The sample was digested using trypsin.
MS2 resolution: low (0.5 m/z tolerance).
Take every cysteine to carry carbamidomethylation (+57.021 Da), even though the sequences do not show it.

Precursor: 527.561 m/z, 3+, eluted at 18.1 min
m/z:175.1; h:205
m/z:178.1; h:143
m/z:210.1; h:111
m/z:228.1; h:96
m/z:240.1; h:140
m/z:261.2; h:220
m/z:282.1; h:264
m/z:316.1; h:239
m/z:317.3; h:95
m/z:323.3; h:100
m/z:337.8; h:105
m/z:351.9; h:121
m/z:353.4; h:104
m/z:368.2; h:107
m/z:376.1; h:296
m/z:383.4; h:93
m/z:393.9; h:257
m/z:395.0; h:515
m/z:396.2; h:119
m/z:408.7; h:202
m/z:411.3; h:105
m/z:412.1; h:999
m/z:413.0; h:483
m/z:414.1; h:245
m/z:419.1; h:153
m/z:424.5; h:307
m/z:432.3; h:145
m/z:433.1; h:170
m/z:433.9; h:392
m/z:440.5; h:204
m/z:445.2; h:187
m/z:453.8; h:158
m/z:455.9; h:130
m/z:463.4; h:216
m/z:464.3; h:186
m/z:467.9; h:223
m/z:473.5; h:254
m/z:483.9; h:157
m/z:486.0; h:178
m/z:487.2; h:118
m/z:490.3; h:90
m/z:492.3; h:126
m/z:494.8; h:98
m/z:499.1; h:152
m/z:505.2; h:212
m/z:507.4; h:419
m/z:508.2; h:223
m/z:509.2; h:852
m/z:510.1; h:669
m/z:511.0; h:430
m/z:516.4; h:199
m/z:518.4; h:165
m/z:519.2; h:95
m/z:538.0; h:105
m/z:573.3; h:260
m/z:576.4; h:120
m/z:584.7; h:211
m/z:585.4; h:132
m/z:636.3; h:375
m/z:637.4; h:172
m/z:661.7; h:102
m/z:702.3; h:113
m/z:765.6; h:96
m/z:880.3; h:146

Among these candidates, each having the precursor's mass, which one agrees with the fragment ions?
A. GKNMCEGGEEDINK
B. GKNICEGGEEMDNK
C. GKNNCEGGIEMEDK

The answer is B, GKNICEGGEEMDNK. Tally of matched b and y ions: 1 for A, 17 for B and 5 for C.

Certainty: very strong, 99%
Peak identities: y2 at 261.2 | y3 at 376.1 | y4 at 507.4 | y5 at 636.3 | y7 2+ at 412.1 | y8 2+ at 440.5 | y10 2+ at 584.7 | b5 at 573.3 | b6 at 702.3 | b6 2+ at 351.9 | b8 2+ at 408.7 | b9 2+ at 473.5 | b10 2+ at 538.0 | y5 isotope at 637.4